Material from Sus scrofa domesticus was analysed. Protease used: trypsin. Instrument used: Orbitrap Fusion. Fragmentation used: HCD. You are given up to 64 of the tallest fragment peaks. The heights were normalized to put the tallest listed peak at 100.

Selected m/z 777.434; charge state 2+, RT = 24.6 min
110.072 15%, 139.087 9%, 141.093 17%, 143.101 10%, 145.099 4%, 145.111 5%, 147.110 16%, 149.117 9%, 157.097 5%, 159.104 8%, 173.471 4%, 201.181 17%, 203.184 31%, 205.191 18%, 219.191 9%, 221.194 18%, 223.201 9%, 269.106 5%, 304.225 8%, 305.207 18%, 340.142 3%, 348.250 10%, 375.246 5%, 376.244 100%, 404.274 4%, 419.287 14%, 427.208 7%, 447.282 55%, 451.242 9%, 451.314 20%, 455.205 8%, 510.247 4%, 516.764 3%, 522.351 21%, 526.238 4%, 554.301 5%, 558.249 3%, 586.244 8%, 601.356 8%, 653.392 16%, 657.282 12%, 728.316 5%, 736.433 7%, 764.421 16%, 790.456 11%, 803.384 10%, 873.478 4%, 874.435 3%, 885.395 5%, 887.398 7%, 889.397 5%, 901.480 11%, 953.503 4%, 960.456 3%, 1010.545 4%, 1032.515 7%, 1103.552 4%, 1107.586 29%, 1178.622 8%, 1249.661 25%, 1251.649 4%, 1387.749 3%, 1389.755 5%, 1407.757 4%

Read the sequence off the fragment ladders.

The neutral mass calculated from the precursor m/z 777.434 and charge 2+ is 1552.853 Da.

In the y series, reading runs from the C-terminus and begins at water plus a proton (19.018):
y1 451.314: +432.296 = K(+304.21)
y2 522.351: +71.037 = A
y3 653.392: +131.041 = M
y4 790.456: +137.064 = H
y5 953.503: +163.047 = Y
y7 1107.586: +154.083 = a gap that fits G + P (order open)
y8 1178.622: +71.036 = A
Subtracting the last y ion from MH+: 375.24 = A with the terminal +304.21

b ladder (N-terminus first), start = proton (1.007):
b1 376.244: +375.237 = A with the terminal +304.21
b2 447.282: +71.038 = A
b4 601.356: +154.074 = a gap that fits G + P (order open)
b5 764.421: +163.065 = Y
b6 901.480: +137.059 = H
b7 1032.515: +131.035 = M
b8 1103.552: +71.037 = A
Step from the final b ion to the whole peptide (MH+ - H2O): 432.30 = K(+304.21)

Combined: [iTRAQ8plex]-AA{154.074}YHMAK[iTRAQ8plex]. These steps give only the mass of each gap.

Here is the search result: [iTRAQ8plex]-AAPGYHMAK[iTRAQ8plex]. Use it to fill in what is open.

PG weighs 154.074, for the gap of 154.074.
Peptide mass: 1552.865 Da (calculated).

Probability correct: 99%
Matched peaks: 451.314: y1 | 522.351: y2 | 653.392: y3 | 790.456: y4 | 953.503: y5 | 1010.545: y6 | 1107.586: y7 | 554.301: y7++ | 1178.622: y8 | 376.244: b1 | 447.282: b2 | 601.356: b4 | 764.421: b5 | 901.480: b6 | 451.242: b6++ | 1032.515: b7 | 516.764: b7++ | 1103.552: b8 | 348.250: a1 | 419.287: a2 | 873.478: a6 | 269.106: internal-HM | 340.142: internal-HMA | 586.244: internal-PGYHM | 657.282: internal-PGYHMA | 110.072: immonium H